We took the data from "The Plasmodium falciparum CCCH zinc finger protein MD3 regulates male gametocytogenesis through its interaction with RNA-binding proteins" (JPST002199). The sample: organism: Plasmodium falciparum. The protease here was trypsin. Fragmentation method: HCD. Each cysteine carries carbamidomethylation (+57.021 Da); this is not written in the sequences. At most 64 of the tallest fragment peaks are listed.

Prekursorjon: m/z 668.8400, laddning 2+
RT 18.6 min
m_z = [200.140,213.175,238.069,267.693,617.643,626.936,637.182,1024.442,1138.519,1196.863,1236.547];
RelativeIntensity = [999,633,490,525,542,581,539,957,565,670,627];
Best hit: AKIEQETENFK
Confidence: weak
Neutral mass: 1335.665 Da
Identified fragments: b2+ (200.140), y8+ (1024.442)